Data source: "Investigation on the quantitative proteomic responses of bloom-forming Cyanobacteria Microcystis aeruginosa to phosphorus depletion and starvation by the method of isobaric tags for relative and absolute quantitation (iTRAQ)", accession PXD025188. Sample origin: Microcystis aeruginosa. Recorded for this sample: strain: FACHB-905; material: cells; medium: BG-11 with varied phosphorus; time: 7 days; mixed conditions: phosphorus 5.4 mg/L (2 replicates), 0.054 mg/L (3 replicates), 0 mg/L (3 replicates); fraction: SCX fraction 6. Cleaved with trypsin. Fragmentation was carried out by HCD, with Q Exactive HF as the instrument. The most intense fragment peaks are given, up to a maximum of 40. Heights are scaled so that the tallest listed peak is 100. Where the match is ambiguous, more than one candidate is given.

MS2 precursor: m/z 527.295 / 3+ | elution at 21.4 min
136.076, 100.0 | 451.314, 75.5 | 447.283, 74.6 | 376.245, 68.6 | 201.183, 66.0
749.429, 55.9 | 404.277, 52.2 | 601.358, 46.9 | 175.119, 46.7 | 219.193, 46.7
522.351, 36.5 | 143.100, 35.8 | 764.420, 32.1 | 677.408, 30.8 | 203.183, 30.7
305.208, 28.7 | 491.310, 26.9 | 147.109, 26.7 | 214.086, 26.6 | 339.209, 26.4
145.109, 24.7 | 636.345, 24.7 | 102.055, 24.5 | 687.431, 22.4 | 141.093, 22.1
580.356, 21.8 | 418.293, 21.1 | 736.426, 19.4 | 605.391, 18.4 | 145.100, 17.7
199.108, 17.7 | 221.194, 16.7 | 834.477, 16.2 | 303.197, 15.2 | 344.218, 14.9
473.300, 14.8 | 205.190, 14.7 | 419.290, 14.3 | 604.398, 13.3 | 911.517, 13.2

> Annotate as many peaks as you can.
{"136.076": "imm. Y", "305.208": "tag ion", "376.245": "b1", "419.290": "a2", "447.283": "b2", "451.314": "y1", "522.351": "y2", "601.358": "b4", "605.391": "y3-CH4SO", "736.426": "a5", "764.420": "b5"}

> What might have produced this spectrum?
(itraq8)-AAPGYFM(ox)AK(itraq8)
Confidence: 0.99

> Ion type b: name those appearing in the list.
b1, b2, b4 and b5.

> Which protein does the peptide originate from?
Alpha-1,4 glucan phosphorylase (MAE_20180, B0JXL3), residues 613 to 621 (shared; other genes: 1).

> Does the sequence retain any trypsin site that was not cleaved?
None.

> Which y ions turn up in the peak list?
y1 and y2.